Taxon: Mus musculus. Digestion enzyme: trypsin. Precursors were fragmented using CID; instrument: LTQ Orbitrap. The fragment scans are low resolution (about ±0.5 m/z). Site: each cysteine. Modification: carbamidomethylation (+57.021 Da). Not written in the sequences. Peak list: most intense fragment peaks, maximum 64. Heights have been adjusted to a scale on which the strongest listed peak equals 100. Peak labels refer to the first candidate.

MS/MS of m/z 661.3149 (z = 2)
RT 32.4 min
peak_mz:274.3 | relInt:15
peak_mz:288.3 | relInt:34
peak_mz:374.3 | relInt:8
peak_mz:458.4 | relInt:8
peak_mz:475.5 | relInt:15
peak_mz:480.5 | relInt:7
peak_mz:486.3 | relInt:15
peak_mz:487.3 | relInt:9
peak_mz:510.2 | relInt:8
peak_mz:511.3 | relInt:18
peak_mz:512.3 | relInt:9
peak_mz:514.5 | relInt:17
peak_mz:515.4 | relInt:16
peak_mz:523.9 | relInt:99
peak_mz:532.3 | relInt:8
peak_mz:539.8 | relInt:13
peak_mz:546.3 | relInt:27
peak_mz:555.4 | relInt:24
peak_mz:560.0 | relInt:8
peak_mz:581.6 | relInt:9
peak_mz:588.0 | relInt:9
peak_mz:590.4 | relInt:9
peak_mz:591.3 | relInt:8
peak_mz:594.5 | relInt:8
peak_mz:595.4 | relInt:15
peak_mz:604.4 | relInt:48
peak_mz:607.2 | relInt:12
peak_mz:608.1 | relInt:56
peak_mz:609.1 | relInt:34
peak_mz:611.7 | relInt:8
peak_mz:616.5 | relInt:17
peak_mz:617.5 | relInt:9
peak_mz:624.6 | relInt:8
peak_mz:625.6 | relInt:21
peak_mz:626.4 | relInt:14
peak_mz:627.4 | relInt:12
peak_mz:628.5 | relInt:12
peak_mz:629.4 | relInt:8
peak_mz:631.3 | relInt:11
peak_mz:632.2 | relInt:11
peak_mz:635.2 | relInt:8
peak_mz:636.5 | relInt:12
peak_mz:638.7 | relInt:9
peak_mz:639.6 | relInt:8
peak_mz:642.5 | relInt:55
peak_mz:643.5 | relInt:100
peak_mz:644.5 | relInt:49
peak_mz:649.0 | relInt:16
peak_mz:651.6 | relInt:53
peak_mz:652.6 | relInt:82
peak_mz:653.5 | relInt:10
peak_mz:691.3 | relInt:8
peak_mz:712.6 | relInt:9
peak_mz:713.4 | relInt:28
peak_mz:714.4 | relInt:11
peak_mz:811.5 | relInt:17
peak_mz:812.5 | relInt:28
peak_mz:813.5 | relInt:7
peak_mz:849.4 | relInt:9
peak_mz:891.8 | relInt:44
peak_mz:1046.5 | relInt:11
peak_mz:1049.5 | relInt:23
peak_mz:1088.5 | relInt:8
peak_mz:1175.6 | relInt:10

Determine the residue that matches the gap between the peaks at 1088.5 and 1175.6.
The step is 87.1; serine (S) has residue mass 87.0 and matches it.

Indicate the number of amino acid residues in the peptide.
It contains 12 residues.

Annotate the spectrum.
475.5 y8++, 510.2 b5, 511.3 y4, 523.9 y9++, 588.0 y11++, 652.6 precursor-H2O++, 713.4 y6, 714.4 y6 isotope, 811.5 b8, 812.5 y7, 813.5 y7 isotope, 1046.5 y9, 1088.5 b10, 1175.6 b11

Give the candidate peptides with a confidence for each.
FGAPHVSDNYSK
Est. probability: 0.99

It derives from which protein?
Serine/threonine-protein phosphatase 6 regulatory subunit 2 (Ppp6r2, Q8R3Q2), residues 631 to 642.